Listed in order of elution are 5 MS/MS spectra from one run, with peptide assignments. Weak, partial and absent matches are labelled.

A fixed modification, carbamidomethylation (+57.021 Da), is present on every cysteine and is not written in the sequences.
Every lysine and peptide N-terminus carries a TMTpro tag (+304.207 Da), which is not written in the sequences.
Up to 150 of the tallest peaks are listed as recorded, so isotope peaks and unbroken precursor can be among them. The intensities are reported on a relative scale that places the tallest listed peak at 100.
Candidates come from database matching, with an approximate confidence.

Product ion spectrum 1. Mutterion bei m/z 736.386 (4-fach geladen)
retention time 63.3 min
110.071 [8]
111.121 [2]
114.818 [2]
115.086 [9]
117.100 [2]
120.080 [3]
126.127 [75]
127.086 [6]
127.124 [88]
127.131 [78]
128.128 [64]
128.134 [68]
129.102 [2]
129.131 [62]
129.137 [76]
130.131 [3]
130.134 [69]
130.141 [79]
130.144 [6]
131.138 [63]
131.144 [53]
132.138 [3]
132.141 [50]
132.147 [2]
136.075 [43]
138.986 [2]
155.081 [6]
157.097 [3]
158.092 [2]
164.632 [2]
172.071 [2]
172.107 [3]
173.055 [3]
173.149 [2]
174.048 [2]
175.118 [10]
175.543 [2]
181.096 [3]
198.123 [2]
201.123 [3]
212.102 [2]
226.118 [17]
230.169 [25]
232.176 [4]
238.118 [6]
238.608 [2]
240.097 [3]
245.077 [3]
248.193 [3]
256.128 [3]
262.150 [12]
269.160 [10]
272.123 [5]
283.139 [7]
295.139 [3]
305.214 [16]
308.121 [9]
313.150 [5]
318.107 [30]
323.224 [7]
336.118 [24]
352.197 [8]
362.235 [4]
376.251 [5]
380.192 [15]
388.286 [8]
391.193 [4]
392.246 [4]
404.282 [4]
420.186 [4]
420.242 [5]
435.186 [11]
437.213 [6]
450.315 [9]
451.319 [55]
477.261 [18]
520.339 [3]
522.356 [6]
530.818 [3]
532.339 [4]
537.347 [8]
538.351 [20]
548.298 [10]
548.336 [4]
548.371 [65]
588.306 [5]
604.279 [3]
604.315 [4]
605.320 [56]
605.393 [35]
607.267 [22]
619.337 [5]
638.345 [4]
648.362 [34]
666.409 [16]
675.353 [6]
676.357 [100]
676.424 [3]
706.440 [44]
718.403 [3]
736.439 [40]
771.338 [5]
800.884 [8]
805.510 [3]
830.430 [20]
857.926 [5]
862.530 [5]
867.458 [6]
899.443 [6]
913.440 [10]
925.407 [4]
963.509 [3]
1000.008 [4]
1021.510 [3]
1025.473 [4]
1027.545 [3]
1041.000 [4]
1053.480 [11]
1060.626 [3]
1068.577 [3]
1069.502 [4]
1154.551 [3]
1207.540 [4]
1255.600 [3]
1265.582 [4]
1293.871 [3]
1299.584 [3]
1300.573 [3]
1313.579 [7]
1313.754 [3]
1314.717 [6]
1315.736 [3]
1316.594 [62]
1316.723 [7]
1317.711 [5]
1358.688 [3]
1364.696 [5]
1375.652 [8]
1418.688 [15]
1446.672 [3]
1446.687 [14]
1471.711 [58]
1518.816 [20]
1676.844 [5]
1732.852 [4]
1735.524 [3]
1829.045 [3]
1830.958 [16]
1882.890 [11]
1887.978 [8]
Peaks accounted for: nothing assigned
Top candidate: unidentified

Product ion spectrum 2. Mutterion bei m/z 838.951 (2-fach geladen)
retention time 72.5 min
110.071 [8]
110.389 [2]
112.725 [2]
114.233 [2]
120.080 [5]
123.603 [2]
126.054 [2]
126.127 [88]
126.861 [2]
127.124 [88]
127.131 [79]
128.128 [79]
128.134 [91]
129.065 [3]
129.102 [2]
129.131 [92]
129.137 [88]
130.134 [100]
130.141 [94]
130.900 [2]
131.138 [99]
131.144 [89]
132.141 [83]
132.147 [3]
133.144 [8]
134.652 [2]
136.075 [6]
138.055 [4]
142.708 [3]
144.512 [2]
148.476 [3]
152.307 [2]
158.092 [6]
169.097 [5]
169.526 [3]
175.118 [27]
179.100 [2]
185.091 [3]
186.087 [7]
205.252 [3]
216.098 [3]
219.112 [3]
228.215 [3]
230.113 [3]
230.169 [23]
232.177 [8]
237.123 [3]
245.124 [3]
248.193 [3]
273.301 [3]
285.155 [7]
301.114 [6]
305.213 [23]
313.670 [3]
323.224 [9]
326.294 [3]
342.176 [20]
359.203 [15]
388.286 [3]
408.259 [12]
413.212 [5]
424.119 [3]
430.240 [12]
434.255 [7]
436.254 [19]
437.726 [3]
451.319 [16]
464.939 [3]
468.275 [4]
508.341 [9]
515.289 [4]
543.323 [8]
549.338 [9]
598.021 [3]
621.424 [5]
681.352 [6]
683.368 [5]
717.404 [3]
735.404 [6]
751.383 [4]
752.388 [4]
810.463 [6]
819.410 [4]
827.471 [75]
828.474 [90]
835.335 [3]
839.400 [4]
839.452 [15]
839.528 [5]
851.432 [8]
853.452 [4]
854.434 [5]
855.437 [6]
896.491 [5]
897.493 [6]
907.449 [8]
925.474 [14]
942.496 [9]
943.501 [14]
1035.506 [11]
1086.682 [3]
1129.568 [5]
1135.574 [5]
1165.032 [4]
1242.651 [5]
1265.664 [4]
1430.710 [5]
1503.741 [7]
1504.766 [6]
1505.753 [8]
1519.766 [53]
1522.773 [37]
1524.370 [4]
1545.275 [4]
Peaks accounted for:
reporter: 130.13
reporter: 131.14
reporter: 130.14
reporter: 129.13
reporter: 128.13
reporter: 131.14
reporter: 129.14
reporter: 126.13
reporter: 127.12
reporter: 132.14
reporter: 128.13
reporter: 127.13
y8: 827.47
y1: 175.12
intact tag: 305.21
y3-NH3: 342.18
b1: 436.25
y3: 359.20
y9-NH3: 925.47
y4: 430.24
a1: 408.26
b7: 1035.51
b2: 549.34
y9: 942.50
b6: 907.45
y5: 543.32
reporter: 133.14
internal GQV: 285.16
internal N(deam)GQ: 301.11
b4: 735.40
y1-NH3: 158.09
y4-NH3: 413.21
reporter: 132.15
y2-NH3: 245.12
Top candidate: MLGEN(deam)GQVIAPSR
Probability: 99%
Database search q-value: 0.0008
Protein's organism: Mus musculus

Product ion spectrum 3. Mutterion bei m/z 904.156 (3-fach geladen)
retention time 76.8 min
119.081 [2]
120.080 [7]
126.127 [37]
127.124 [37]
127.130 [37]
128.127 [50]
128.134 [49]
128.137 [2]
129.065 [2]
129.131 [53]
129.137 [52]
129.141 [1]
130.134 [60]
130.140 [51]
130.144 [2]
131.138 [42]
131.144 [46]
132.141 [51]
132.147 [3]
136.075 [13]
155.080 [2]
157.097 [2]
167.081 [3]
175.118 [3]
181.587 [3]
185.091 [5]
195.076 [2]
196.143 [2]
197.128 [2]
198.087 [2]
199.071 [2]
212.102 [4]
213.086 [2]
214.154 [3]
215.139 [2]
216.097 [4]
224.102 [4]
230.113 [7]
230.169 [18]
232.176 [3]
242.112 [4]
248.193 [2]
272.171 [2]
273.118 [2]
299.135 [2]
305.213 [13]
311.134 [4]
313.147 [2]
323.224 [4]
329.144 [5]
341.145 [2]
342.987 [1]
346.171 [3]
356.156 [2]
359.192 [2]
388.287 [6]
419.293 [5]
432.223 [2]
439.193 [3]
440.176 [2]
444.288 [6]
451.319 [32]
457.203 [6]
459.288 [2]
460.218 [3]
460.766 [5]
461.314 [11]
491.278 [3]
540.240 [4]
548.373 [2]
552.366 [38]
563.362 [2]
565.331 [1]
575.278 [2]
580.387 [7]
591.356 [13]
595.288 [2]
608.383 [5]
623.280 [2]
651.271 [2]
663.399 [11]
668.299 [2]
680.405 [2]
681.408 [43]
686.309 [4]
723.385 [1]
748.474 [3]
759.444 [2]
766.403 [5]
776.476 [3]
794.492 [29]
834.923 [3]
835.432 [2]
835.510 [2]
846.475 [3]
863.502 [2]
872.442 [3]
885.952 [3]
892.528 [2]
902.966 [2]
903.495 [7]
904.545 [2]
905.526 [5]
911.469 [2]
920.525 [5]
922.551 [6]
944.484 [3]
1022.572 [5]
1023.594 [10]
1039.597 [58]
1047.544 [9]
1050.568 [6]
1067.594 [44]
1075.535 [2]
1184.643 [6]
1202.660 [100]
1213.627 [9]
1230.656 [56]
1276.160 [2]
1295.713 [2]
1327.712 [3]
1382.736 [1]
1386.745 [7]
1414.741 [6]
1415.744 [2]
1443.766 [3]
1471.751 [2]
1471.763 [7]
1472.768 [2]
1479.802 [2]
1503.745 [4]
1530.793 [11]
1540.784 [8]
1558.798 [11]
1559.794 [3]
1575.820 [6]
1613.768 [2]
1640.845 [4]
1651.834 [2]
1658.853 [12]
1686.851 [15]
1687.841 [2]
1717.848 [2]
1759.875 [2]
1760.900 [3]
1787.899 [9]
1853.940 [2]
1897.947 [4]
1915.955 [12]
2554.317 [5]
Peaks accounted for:
a8: 1202.66
reporter: 130.13
a7: 1039.60
b8: 1230.66
reporter: 129.13
reporter: 129.14
reporter: 132.14
reporter: 130.14
reporter: 128.13
reporter: 128.13
reporter: 131.14
b7: 1067.59
y3: 681.41
reporter: 131.14
y2: 552.37
reporter: 127.13
reporter: 127.12
reporter: 126.13
y1: 451.32
y4: 794.49
b13: 1686.85
intact tag: 305.21
Y immonium: 136.08
b2-NH3: 591.36
a13: 1658.85
b15: 1915.96
b1: 461.31
y3-H2O: 663.40
b12: 1558.80
a12: 1530.79
y6: 1023.59
b8-NH3: 1213.63
b14: 1787.90
b12-H2O: 1540.78
internal QT: 230.11
b11: 1471.76
F immonium: 120.08
a10: 1386.75
a2: 580.39
y5: 922.55
b7-NH3: 1050.57
b10: 1414.74
internal PSGSQ: 457.20
internal PS: 185.09
b6: 920.53
b6 2+: 460.77
b2: 608.38
internal PSGS: 329.14
internal PSG: 242.11
b15-H2O: 1897.95
internal SQ: 216.10
internal QT-H2O: 212.10
internal PSG-H2O: 224.10
b9: 1327.71
b13-H2O 2+: 834.92
reporter: 132.15
a11: 1443.77
b5-NH3: 846.48
a4: 748.47
b4: 776.48
b12 isotope: 1559.79
internal PS-H2O: 167.08
internal PASGF: 460.22
internal PASG: 313.15
b4-NH3: 759.44
internal PASGFY: 623.28
internal SQ-H2O: 198.09
b5: 863.50
y9: 1295.71
internal PS-CO: 157.10
a5: 835.51
a6: 892.53
b13-H2O 2+ isotope: 835.43
b13 isotope: 1687.84
b10 isotope: 1415.74
internal GSQ: 273.12
reporter: 128.14
y11: 1479.80
b11 isotope: 1472.77
reporter: 130.14
y10: 1382.74
reporter: 129.14
Top candidate: RFPASGFYPSGSQTQIETK via the M+1 peak
Probability: 99%
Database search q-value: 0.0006
Protein's organism: Mus musculus

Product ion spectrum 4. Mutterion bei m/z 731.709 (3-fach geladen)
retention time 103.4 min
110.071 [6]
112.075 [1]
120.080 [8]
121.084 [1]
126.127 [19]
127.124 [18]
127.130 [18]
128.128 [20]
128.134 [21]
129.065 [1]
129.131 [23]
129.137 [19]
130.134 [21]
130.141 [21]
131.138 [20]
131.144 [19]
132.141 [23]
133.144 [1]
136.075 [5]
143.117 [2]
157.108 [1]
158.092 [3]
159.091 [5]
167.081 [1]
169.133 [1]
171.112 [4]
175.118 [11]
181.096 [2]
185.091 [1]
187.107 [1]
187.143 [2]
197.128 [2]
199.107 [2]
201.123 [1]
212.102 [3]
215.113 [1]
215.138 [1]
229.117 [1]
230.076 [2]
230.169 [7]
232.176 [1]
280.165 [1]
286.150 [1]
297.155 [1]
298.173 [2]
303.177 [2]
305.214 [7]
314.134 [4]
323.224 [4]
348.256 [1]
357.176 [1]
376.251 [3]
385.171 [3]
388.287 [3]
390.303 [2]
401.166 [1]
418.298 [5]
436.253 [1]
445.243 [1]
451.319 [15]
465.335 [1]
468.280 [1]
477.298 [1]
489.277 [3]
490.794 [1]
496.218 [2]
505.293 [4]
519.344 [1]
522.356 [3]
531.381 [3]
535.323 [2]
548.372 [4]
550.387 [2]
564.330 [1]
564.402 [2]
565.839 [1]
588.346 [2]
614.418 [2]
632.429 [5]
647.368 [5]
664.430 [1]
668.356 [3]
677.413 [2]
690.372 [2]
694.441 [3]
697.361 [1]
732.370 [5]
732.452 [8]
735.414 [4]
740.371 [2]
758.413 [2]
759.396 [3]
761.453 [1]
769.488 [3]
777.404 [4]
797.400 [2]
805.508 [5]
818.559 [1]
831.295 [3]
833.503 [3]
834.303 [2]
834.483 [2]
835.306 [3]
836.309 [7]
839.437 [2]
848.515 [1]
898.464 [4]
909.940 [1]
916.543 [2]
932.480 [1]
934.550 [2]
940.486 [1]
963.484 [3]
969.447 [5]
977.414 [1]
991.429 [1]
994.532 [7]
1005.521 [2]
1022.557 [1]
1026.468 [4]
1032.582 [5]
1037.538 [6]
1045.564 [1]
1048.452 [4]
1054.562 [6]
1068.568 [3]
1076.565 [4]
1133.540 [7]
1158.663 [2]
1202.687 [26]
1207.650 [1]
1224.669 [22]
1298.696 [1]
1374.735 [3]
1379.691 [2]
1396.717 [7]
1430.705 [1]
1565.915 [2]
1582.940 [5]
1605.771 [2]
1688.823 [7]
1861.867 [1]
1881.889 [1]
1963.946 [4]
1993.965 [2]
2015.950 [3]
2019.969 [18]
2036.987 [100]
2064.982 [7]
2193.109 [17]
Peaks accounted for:
y12: 1202.69
reporter: 132.14
reporter: 129.13
reporter: 128.13
reporter: 130.14
reporter: 130.13
reporter: 128.13
reporter: 131.14
reporter: 131.14
reporter: 129.14
reporter: 126.13
reporter: 127.13
reporter: 127.12
prec: 2193.11
y1: 175.12
F immonium: 120.08
y14: 1396.72
y16: 1688.82
intact tag: 305.21
Y immonium: 136.08
y10: 1032.58
b7: 1048.45
y7: 735.41
b2: 505.29
b3: 668.36
y5: 489.28
b1: 376.25
y1-NH3: 158.09
y8: 834.48
b12: 1605.77
b4: 797.40
y6: 588.35
y3: 303.18
internal PTV: 298.17
y14-NH3: 1379.69
internal PTV-H2O: 280.17
b6: 991.43
y3-NH3: 286.15
a1: 348.26
y11-H2O 2+: 564.33
reporter: 133.14
internal PTVF: 445.24
y1-H2O: 157.11
y2-NH3: 215.11
a2: 477.30
F immonium isotope: 121.08
Top candidate: AEYEGDGIPTVFVSVAGR, carrying a sodium ion in place of a proton (+21.982 Da) at an undetermined site
Probability: 90%
Protein's organism: Mus musculus

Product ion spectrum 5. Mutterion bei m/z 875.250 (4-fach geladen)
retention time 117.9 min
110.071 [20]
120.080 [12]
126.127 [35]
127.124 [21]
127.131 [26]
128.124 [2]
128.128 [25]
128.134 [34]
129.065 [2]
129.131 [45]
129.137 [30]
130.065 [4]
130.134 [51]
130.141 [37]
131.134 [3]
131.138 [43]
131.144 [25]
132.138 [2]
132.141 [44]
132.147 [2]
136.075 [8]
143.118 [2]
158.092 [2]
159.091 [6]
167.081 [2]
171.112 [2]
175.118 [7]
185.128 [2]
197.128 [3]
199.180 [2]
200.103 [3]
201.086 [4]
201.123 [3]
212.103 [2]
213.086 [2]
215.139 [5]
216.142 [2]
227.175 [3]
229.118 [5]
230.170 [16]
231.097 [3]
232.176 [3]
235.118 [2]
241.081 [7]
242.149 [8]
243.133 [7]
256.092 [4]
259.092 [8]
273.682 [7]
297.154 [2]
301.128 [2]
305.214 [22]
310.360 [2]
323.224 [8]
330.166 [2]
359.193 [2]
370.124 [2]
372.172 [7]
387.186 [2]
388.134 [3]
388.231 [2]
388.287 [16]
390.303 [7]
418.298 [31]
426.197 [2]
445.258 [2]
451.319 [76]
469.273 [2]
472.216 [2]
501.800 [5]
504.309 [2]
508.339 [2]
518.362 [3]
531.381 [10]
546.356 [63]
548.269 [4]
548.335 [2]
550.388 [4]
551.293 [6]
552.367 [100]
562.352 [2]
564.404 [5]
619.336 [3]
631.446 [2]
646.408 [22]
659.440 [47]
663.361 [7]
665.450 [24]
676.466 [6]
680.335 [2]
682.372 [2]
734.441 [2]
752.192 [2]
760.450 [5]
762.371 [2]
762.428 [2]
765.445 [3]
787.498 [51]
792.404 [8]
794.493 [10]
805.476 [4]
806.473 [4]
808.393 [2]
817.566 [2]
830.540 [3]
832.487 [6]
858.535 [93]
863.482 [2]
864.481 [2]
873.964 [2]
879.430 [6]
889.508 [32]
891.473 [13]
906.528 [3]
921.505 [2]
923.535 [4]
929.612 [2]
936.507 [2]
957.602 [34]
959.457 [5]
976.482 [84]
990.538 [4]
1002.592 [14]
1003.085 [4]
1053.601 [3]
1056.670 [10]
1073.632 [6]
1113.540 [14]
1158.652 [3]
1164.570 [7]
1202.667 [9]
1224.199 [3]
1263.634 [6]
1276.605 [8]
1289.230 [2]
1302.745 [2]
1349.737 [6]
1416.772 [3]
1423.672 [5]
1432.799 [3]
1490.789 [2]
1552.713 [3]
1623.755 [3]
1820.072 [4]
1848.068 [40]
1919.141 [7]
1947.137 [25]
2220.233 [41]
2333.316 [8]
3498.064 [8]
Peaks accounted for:
y2: 552.37
y1: 451.32
reporter: 130.13
reporter: 129.13
reporter: 132.14
reporter: 131.14
reporter: 130.14
reporter: 126.13
reporter: 128.13
reporter: 129.14
reporter: 127.13
reporter: 128.13
reporter: 131.14
y3: 665.45
intact tag: 305.21
reporter: 127.12
y4: 794.49
b6 2+: 501.80
b14 2+: 906.53
reporter: 131.13
b5 2+: 445.26
reporter: 132.14
reporter: 128.12
reporter: 132.15
Top candidate: MSRPLITRSPASPLNNQGIPTPAQ(deam)LTK
Probability: 45%
Could also be: MSRPLITRSPASPLNN(deam)QGIPTPAQLTK (confidence 5%); MSRPLITRSPASPLN(deam)NQGIPTPAQLTK (confidence 5%)

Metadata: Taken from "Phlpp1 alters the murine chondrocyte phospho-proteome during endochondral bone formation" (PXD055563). Origin (species): Mus musculus. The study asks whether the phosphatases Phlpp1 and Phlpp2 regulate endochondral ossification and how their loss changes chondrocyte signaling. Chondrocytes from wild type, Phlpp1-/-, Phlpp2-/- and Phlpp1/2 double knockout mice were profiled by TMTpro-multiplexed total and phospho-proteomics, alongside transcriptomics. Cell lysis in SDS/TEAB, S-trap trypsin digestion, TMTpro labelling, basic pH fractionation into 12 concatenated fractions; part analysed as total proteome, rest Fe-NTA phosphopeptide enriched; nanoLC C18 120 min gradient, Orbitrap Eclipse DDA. Sample conditions: material: chondrocytes; extract: total protein (unenriched); fraction: 12. The peptides result from digestion with trypsin.